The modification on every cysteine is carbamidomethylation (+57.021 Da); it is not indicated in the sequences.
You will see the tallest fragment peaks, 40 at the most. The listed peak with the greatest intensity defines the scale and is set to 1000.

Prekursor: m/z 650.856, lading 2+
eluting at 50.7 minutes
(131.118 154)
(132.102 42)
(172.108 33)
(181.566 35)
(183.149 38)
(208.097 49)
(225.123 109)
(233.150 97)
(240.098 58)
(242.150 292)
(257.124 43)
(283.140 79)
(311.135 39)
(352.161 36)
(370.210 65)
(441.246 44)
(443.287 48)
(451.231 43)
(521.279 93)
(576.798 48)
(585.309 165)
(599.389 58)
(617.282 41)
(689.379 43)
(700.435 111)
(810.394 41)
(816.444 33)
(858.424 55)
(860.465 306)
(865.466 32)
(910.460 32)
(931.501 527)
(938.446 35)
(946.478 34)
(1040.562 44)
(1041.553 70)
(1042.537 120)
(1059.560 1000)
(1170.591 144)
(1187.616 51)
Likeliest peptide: IQQACTRPITL (0.99)
Mods: only the fixed ones; Cleavages seen: 9 of 10; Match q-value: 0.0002; Source protein: Choline dehydrogenase, mitochondrial (CHDH, Q8NE62); Residues: 342-352; Observed mass: 1299.697 Da
Matched peaks: 132.102 (y1+), 233.150 (y2+), 443.287 (y4+), 599.389 (y5+), 700.435 (y6+), 860.465 (y7+), 931.501 (y8+), 1059.560 (y9+), 1187.616 (y10+), 242.150 (b2+), 370.210 (b3+), 441.246 (b4+), 858.424 (b7+), 585.309 (b10++), 1041.553 (y9-H2O+), 1042.537 (y9-NH3+), 521.279 (y9-H2O++), 1170.591 (y10-NH3+), 225.123 (b2-NH3+), 938.446 (b8-NH3+), 576.798 (b10-NH3++), 257.124 (internal-QQ)

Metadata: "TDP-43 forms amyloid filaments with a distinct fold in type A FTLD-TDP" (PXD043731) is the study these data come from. Sample: Homo sapiens. Enzymatic digestion was performed using chymotrypsin. Instrument = Orbitrap Eclipse; fragmentation = HCD.